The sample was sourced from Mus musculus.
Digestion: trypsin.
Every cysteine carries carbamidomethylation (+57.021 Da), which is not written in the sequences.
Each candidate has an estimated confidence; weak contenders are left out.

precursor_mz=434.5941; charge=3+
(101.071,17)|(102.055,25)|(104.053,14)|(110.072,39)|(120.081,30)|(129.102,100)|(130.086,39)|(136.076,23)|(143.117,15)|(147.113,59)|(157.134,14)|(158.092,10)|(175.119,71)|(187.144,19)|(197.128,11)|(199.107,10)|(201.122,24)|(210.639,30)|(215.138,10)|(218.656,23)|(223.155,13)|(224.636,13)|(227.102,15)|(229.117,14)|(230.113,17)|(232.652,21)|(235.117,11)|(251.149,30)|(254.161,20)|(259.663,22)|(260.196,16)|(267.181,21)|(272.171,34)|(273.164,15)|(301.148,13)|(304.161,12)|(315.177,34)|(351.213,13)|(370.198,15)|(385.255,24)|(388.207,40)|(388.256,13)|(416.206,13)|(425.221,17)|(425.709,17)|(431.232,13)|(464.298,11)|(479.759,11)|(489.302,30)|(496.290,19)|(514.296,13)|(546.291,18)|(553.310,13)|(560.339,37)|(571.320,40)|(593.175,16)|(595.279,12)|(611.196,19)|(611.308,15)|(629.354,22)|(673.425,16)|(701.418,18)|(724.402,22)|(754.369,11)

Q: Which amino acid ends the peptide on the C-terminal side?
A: Lysine [K].

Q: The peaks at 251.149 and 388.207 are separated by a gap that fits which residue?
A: The observed gap, 137.058, agrees with the residue mass of histidine (H), 137.059.

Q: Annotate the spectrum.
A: {"y1": 147.113, "y2": 260.196, "y4": 388.256, "y5": 489.302, "y6": 560.339, "y7": 673.425, "y10³⁺": 351.213, "b2": 251.149, "b3": 388.207, "b5": 629.354, "b5²⁺": 315.177, "y1-H2O": 129.102, "y1-NH3": 130.086, "b3-H2O": 370.198, "a2": 223.155, "int(ATG)": 230.113, "int(ATGA)": 301.148, "immonium Q": 101.071, "immonium H": 110.072}

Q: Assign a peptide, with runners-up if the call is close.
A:
1) LHHIQIATGAIK (confidence 0.99)